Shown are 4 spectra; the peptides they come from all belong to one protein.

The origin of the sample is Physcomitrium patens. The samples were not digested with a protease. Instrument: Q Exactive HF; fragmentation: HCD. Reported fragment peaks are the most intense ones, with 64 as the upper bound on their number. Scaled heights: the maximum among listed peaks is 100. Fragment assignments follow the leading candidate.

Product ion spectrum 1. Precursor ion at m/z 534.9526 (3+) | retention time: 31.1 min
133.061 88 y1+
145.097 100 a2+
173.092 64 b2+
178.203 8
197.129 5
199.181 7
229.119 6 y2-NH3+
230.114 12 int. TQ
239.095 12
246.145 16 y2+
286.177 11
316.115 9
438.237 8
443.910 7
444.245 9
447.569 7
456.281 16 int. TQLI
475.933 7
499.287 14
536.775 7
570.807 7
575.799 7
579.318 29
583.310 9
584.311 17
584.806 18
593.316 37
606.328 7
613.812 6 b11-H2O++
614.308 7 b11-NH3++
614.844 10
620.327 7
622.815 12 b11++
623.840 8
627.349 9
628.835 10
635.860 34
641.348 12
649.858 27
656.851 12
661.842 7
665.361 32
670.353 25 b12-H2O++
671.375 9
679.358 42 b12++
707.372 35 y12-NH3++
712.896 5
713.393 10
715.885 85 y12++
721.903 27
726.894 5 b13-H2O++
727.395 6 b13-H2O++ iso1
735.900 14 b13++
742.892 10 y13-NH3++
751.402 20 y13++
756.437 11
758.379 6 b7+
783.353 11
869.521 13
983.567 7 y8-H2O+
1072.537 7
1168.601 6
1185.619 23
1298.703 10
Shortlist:
1. TASDNLRKETQLIN - 99%

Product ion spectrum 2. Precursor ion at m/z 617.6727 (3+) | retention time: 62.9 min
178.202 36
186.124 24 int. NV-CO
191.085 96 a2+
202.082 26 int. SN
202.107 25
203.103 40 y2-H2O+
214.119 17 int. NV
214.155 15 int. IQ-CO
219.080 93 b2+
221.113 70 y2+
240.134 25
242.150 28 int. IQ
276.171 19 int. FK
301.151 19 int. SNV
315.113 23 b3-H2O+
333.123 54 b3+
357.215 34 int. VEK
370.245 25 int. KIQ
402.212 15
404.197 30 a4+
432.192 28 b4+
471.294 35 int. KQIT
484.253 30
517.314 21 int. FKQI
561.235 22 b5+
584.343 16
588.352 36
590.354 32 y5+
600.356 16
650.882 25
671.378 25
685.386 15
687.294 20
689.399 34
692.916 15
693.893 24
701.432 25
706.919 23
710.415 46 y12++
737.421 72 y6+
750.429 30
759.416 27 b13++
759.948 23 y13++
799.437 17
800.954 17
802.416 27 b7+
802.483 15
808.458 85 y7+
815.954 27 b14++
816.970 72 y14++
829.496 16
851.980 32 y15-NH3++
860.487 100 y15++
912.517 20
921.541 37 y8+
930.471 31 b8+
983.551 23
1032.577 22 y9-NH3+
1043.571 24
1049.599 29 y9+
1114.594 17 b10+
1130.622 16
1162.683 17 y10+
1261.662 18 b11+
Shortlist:
1. MSNVEKIQLAFKQITT - 99%

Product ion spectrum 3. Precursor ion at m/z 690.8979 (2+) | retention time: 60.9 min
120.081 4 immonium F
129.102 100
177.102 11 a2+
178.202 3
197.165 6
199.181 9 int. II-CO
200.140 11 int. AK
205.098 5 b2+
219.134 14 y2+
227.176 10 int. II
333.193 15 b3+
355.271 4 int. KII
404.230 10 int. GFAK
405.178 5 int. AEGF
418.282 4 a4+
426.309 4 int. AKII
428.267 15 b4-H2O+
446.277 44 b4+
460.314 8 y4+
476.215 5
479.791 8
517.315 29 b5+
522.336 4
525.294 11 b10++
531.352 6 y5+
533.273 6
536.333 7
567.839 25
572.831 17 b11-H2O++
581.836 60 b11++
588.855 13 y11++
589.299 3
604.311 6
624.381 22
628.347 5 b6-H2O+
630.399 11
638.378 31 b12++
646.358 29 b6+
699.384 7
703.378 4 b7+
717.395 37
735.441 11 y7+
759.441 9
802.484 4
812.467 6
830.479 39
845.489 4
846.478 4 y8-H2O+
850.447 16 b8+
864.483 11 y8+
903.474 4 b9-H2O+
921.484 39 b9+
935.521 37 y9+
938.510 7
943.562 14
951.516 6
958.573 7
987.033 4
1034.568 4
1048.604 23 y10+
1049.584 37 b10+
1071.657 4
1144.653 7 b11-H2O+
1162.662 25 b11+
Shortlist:
1. GFKIAEGFAKIIS - 99%

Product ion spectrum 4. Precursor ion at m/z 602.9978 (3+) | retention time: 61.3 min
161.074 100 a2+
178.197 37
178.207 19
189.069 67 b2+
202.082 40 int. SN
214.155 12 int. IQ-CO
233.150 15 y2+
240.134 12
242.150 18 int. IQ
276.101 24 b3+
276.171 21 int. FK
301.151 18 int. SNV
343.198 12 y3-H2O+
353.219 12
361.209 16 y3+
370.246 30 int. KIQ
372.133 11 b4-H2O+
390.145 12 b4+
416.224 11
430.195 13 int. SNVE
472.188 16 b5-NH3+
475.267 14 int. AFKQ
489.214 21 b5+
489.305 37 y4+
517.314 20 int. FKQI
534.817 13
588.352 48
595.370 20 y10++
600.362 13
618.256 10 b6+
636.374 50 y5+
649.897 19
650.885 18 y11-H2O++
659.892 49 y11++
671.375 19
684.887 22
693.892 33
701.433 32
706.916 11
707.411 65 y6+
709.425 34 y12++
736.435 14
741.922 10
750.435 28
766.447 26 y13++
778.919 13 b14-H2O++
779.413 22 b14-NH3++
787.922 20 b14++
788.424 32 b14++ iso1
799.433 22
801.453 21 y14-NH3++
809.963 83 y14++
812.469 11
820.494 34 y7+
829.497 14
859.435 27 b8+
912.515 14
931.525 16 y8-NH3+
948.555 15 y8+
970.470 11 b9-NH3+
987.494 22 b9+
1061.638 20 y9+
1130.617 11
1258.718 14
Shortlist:
1. GMSNVEKIQLAFKQIT - 99%

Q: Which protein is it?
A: Uncharacterized protein (LOC112291799, A0A2K1JIX3).

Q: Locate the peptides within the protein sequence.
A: GMSNVEKIQLAFKQIT (24-39), MSNVEKIQLAFKQITT (25-40), TASDNLRKETQLIN (40-53), GFKIAEGFAKIIS (232-244).

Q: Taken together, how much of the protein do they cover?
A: Coverage 8% (43/543 residues).